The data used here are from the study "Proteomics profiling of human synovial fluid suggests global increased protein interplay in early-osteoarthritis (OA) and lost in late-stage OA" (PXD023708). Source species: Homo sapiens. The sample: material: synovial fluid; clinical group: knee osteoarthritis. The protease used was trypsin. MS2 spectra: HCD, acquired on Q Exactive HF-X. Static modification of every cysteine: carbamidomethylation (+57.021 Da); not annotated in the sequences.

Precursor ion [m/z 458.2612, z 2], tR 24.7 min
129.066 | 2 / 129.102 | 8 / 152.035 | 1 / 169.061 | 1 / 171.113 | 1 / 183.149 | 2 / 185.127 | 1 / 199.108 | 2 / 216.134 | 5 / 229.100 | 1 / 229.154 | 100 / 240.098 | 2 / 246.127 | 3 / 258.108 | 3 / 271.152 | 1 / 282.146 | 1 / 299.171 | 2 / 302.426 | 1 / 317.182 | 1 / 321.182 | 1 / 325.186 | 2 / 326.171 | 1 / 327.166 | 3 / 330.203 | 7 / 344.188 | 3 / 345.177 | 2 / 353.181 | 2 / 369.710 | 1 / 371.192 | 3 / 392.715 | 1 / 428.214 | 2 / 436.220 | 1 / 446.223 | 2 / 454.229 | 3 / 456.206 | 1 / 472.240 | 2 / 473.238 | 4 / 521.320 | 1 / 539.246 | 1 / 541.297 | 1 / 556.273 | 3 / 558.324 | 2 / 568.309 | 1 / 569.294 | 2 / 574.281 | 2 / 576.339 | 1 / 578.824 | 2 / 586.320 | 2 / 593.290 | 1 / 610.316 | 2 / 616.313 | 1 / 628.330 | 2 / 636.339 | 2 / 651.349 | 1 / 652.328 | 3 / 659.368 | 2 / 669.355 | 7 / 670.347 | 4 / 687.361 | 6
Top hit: SKEQLTPL (0.98)
Formula: C40H70N10O14
Calculated monoisotopic mass: 914.5073 Da
Mass error: +0.6 ppm
Matched intensity: 71%
Backbone bonds with an ion: 6 of 7
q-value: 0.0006
Protein match: Apolipoprotein A-II (APOA2, P02652)
Residues: 68-75
Species: Homo sapiens
Cleavage: one end was not made by the enzyme
Order not fixed by the main ion series: S1-K2
Explained peaks:
m/z 229.15: y2
m/z 669.36: b6-H2O
m/z 330.20: y3
m/z 687.36: b6
m/z 216.13: b2
m/z 473.24: b4
m/z 670.35: b6-NH3
m/z 258.11: internal EQ
m/z 327.17: b3-H2O
m/z 344.19: b6^2+
m/z 371.19: internal EQL
m/z 345.18: b3
m/z 472.24: internal EQLT
m/z 240.10: internal EQ-H2O
m/z 586.32: b5
m/z 558.32: a5
m/z 569.29: b5-NH3
m/z 199.11: b2-NH3
m/z 353.18: internal EQL-H2O
m/z 456.21: b4-NH3
m/z 392.72: b7^2+
m/z 317.18: a3
m/z 568.31: b5-H2O